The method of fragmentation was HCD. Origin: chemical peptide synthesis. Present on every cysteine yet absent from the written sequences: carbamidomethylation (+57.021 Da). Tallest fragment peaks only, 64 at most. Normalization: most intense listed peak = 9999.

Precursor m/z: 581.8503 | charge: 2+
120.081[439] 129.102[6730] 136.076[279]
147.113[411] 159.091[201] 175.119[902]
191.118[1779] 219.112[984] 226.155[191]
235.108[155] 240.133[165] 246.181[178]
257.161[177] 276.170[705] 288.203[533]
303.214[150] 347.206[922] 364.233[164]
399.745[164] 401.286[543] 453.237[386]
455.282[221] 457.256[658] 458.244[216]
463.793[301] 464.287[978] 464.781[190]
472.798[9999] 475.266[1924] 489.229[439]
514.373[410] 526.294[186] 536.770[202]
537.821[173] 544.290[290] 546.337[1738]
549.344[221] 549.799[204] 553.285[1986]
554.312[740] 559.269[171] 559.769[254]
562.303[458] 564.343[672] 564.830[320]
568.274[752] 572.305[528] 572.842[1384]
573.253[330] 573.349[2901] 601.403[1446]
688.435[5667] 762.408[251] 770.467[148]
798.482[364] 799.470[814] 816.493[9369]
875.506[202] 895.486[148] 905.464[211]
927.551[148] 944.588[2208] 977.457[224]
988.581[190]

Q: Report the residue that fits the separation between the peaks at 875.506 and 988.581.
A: Gap: 113.075 | Match: leucine or isoleucine (L/I) | Residue mass: 113.084

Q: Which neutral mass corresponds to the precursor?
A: Applying (m/z − 1.00728) × 2 yields 1161.686 Da.

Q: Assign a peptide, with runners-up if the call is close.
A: AFKQSSILLR
Estimated probability: 99%

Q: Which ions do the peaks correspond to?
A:
120.081  immonium F
175.119  y1
191.118  a2
219.112  b2
257.161  int(KQ)
276.170  int(FK)
288.203  y2
347.206  b3
399.745  y7-H2O 2+
401.286  y3
457.256  b4-H2O
458.244  b4-NH3
463.793  y8-H2O 2+
464.287  y8-NH3 2+
472.798  y8 2+
475.266  b4
514.373  y4
537.821  y9-NH3 2+
544.290  b5-H2O
546.337  y9 2+
562.303  b5
572.842  precursor-H2O 2+
601.403  y5
688.435  y6
762.408  b7
798.482  y7-H2O
799.470  y7-NH3
816.493  y7
875.506  b8
944.588  y8
988.581  b9